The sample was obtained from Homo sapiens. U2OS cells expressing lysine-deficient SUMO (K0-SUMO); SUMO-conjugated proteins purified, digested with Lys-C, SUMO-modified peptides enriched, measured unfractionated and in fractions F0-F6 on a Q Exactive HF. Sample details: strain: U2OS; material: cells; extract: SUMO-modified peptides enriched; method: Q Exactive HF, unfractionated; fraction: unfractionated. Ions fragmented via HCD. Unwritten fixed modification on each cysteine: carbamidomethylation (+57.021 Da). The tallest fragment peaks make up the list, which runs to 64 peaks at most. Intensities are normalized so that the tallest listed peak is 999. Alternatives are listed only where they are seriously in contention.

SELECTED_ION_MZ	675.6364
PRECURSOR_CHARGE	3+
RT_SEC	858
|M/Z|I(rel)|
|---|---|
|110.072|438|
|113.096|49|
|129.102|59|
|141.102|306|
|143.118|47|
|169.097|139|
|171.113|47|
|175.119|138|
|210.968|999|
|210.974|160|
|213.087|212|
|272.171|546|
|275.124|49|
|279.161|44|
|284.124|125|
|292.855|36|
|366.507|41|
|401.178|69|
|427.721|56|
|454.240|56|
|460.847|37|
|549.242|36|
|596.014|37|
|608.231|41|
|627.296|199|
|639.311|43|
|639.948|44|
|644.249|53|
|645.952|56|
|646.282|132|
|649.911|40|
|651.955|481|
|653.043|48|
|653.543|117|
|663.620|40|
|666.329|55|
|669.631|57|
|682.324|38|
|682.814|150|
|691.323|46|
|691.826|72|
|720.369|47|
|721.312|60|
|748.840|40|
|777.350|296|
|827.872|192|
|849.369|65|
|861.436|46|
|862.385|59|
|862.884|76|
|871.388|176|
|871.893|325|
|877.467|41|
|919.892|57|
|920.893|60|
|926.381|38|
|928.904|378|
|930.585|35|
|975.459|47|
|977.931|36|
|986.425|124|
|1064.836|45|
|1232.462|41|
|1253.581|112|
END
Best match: APDSTGDQPGLHQDNSSNGK
ID confidence: 99%
Other contenders: none in contention
Modified residues: none
Formula: C80H125N27O35
Calculated mass: 2023.8831 Da
Precursor error: +2.1 ppm
Protein: Transcription intermediary factor 1-alpha (TRIM24, O15164)
Location: 782-801
Species: Homo sapiens
Fragment matches:
immonium H: 110.072
y1-H2O: 129.102
a2: 141.102
int. GL-CO: 143.118
b2: 169.097
int. GL: 171.113
int. PD: 213.087
b3: 284.124
y12^2: 627.296
b7: 644.249
y19^3: 651.955
precursor-H2O^3: 669.631
y13-H2O^2: 682.324
y13-NH3^2: 682.814
y13^2: 691.323
y13^2+i: 691.826
y7: 721.312
y14^2: 748.840
y15^2: 777.350
y16^2: 827.872
y8: 849.369
y17-H2O^2: 862.385
y17-NH3^2: 862.884
y17^2: 871.388
y17^2+i: 871.893
y18-H2O^2: 919.892
b10: 926.381
y18^2: 928.904
y9: 986.425
y12: 1253.581